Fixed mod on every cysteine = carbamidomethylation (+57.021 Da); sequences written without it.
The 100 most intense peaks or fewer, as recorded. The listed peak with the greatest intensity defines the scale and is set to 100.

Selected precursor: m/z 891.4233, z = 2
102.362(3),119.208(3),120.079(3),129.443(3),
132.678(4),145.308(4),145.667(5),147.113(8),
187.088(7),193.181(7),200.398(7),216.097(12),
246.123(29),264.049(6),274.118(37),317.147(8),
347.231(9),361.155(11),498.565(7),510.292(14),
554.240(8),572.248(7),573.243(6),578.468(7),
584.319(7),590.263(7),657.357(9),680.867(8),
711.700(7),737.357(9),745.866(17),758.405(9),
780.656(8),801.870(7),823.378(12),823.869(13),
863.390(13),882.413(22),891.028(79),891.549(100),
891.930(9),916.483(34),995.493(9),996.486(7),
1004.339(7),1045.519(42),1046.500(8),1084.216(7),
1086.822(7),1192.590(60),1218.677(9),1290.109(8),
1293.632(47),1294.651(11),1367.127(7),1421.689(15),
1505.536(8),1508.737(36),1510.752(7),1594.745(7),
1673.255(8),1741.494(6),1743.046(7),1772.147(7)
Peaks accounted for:
  147.11 y1 +K
  347.23 y3 +SL
  510.29 y4 +Y
  657.36 y5 +F
  758.41 y6 +T
  916.48 y8 +SA
  1045.52 y9 +E
  1192.59 y10 +F
  1293.63 y11 +T
  1421.69 y12 +Q
  1508.74 y13 +S
  274.12 b2 +SW
  361.16 b3 +S
  590.26 b5 +QT
  745.87 y13-H2O++
  572.25 b5-H2O
  246.12 a2
  882.41 prec-H2O++
  216.10 int SQ
  317.15 int SQT
  120.08 imm. F
Rank 1: SWSQTFESATFYSLK - 99%
Chemical formula: C83H116N18O26
Calculated mass: 1780.8308 Da
Error: +0.7 ppm
Backbone bonds with an ion: 11 of 14
Neutral mass: 1780.832 Da
Residues whose order the peaks leave open: S1-W2, S8-A9, S13-L14

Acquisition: Sample conditions: run type: standard. Acquired with HCD fragmentation. The sample consists of synthetic peptides.